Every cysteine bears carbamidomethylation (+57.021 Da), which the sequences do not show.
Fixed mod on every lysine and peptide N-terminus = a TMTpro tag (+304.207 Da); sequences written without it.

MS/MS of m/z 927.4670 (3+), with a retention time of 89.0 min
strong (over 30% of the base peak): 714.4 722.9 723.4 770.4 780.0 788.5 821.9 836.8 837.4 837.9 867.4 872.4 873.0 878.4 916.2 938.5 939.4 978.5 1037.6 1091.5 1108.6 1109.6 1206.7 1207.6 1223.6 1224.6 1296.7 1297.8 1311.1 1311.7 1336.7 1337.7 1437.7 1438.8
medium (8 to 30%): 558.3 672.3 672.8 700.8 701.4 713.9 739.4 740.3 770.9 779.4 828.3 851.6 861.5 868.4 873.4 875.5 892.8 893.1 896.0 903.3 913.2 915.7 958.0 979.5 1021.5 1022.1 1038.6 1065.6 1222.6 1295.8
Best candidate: SALSEADIDHTIDAVAQACAVYR (0.99)
Error: +0.7 ppm; Explained intensity: 47%; Protein match: Glutamate-1-semialdehyde aminotransferase (KY5_0147c, A0A291Q0Z0); Termini: one end was not made by the enzyme; Residues the ladder does not order: S1-D7, I8-D9, A18-V21, Y22-R23
Assignments: 938.5 = y8; 1223.6 = y11; 872.4 = b14++; 1206.7 = b9; 1108.6 = y10; 1224.6 = y11 isotope; 867.4 = y7; 978.5 = b7; 939.4 = y8 isotope; 1336.7 = y12; 1109.6 = y10 isotope; 1207.6 = b9 isotope; 1037.6 = y9; 1337.7 = y12 isotope; 722.9 = b11++; 1437.7 = y13; 893.1 = y16-H2O++; 979.5 = b7 isotope; 1038.6 = y9 isotope; 739.4 = y6; 672.3 = b10++; 1021.5 = b17++; 713.9 = b11-H2O++; 868.4 = y7 isotope; 913.2 = b15-H2O++; 1222.6 = b21++; 558.3 = b3-H2O; 958.0 = b16++

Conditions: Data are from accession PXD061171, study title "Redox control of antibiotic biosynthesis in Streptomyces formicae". Species of origin: Streptomyces formicae. Experimental condition: material: whole-cell biomass; medium: SFM agar; time: 5 days growth. Protein digestion was performed with trypsin. The fragmentation method was CID, and the measurements were made on Orbitrap Eclipse. Fragment masses are of low resolution, good to about 0.5 m/z.